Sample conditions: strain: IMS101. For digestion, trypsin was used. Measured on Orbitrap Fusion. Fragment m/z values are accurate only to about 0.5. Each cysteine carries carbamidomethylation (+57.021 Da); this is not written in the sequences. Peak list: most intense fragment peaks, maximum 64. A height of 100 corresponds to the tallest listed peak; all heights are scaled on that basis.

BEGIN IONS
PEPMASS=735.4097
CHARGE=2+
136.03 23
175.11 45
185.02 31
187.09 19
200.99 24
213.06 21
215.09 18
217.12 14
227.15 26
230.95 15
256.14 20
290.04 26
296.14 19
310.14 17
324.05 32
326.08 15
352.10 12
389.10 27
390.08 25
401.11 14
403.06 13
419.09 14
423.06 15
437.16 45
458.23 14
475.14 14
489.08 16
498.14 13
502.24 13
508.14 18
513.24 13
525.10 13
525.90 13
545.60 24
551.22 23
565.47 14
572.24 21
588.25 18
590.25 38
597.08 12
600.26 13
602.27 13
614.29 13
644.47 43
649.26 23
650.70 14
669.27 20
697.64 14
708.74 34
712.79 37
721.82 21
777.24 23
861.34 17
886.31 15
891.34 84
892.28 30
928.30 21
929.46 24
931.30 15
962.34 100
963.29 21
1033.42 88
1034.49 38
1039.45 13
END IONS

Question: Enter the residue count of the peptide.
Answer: Peptide length = 13 residues.

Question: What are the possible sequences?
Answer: [-17.0265]-QLVLAANQFIVDR (confidence 99%)

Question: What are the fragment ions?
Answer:
962.34 → y8
1033.42 → y9
891.34 → y7
437.16 → b4
175.11 → y1
1034.49 → y9 13C
324.05 → b3
892.28 → y7 13C
389.10 → y3
290.04 → y2
649.26 → y5
777.24 → y6
551.22 → a6
963.29 → y8 13C
296.14 → a3
508.14 → b5
419.09 → b4-H2O
502.24 → y4

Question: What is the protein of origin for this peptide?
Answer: Glycogen debranching enzyme, putative (Tery_2589, Q111N8), residues 327 to 339.

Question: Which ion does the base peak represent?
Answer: That peak, m/z 962.34, is y8: the last 8 residues (ANQFIVDR), charge 1+.

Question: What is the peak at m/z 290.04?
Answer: The peak at m/z 290.04 is the ion y2, which here means the last 2 residues (DR), charge 1+.

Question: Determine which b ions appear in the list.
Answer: b3, b4 and b5.